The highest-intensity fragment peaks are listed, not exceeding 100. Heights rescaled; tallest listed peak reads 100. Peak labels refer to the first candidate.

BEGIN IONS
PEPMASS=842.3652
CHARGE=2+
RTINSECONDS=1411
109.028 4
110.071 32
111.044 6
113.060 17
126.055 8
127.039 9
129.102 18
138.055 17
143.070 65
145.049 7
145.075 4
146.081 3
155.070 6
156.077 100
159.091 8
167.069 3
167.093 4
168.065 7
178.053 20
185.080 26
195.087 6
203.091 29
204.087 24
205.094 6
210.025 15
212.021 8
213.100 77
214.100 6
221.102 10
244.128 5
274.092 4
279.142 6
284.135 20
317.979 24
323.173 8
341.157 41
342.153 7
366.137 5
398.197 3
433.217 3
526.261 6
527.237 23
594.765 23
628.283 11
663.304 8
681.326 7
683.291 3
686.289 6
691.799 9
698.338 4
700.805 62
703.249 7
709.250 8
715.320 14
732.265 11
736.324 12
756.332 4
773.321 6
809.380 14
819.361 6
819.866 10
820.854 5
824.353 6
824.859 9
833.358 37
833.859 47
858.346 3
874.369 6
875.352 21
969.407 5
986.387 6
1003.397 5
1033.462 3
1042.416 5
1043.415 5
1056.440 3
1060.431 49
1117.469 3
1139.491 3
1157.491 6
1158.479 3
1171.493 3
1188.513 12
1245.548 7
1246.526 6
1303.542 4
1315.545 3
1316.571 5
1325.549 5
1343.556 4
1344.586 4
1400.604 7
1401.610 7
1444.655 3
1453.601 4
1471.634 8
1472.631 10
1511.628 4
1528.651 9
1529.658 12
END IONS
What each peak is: 156.077 -> y1 | 213.100 -> y2 | 284.135 -> y3 | 341.157 -> y4 | 527.237 -> y5 | 628.283 -> y6 | 715.320 -> y7 | 875.352 -> y8 | 1003.397 -> y9 | 1060.431 -> y10 | 1188.513 -> y11 | 594.765 -> y11(2+) | 1303.542 -> y12 | 681.326 -> b7 | 809.380 -> b8 | 969.407 -> b9 | 1056.440 -> b10 | 1157.491 -> b11 | 1343.556 -> b12 | 1400.604 -> b13 | 700.805 -> b13(2+) | 1471.634 -> b14 | 736.324 -> b14(2+) | 1528.651 -> b15 | 195.087 -> y2-H2O | 986.387 -> y9-NH3 | 1042.416 -> y10-H2O | 1043.415 -> y10-NH3 | 1171.493 -> y11-NH3 | 663.304 -> b7-H2O | 1139.491 -> b11-H2O | 1325.549 -> b12-H2O | 691.799 -> b13-H2O(2+) | 1453.601 -> b14-H2O | 1511.628 -> b15-NH3 | 833.358 -> precursor-H2O(2+) | 833.859 -> precursor-NH3(2+) | 244.128 -> int(DK) | 526.261 -> int(PDKGQ) | 686.289 -> int(PDKGQC(+57.02)) | 110.071 -> immonium H | 159.091 -> immonium W | 1401.610 -> b13 isotope | 1472.631 -> b14 isotope | 1529.658 -> b15 isotope
Proposed sequence: (-17.03)-QTAPDKGQC(+57.02)STWGAGH
Confidence: 0.99
Error: +3.0 ppm; Intensity explained: 60%; Backbone bonds with an ion: 12 of 15; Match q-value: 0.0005; Protein: Mucin-6 (MUC6, Q6W4X9)

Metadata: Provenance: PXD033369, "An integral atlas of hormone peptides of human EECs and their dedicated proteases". Taxonomy: Homo sapiens. The sample: genotype: wild type. The peptides were measured without protease digestion. Instrument used: Orbitrap Exploris 480.